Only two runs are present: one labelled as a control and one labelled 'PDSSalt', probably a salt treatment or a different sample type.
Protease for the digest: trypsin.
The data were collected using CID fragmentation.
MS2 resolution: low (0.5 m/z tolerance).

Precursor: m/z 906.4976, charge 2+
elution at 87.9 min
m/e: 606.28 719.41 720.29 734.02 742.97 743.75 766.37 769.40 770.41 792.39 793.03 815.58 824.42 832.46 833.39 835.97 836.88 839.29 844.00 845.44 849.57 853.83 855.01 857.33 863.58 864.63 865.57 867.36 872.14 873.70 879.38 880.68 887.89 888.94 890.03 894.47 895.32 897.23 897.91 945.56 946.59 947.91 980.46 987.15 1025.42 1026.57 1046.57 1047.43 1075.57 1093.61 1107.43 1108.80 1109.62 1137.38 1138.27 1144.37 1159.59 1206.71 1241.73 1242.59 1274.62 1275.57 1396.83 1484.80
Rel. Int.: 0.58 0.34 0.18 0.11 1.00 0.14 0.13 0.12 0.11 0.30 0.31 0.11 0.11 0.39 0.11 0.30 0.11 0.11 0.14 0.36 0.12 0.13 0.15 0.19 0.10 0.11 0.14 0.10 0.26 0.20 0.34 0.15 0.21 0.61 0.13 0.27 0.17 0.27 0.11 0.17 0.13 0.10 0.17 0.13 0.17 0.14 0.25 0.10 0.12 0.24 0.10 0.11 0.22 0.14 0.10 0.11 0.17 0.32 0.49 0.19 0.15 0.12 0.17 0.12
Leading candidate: LDVPIDLTLLLNQC(+57.02)GK (0.99)
Elemental formula: C80H138N20O25S
Monoisotopic mass: 1810.9863 Da
Share of listed intensity explained: 39%
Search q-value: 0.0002
Measured neutral mass: 1810.981 Da
Residues the ladder does not order: L1-D2, P4-I5, N12-K16
Peak labels: 606.28 -> y5 | 719.41 -> y6 | 720.29 -> y6 isotope | 742.97 -> y13++ | 766.37 -> b7 | 792.39 -> y14++ | 832.46 -> y7 | 833.39 -> y7 isotope | 849.57 -> b8-H2O | 945.56 -> y8 | 946.59 -> y8 isotope | 1046.57 -> y9 | 1047.43 -> y9 isotope | 1075.57 -> b10-H2O | 1093.61 -> b10 | 1159.59 -> y10 | 1206.71 -> b11 | 1274.62 -> y11 | 1275.57 -> y11 isotope | 1484.80 -> y13